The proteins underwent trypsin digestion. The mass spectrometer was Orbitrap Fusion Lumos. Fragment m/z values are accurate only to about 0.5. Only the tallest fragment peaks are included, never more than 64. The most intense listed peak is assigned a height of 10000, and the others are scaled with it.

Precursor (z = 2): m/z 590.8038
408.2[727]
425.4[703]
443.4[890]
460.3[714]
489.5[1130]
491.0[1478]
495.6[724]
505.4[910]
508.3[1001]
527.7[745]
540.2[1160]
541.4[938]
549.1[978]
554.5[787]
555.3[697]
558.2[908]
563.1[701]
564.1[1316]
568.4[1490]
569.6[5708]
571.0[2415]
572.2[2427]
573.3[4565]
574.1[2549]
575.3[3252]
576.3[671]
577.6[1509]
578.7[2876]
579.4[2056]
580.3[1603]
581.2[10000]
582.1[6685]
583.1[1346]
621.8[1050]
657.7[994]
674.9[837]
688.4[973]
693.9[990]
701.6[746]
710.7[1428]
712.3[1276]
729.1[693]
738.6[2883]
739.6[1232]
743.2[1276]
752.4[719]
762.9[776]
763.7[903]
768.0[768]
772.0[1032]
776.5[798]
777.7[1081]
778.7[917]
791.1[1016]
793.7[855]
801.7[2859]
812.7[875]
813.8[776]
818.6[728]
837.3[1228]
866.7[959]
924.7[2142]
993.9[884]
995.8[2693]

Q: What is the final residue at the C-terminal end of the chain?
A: R = arginine.

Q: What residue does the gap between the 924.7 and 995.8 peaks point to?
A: For a gap of 71.1, the match is alanine (A), with residue mass 71.0.

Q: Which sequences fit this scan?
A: GQASVFDLTSR (95%)

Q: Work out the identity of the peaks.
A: y6 738.6, y8 924.7, y9 995.8, b5 443.4, b8 818.6, b5-H2O 425.4, b7-NH3 688.4, y6 13C 739.6

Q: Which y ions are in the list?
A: y6, y8 and y9.

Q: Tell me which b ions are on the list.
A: b5 and b8.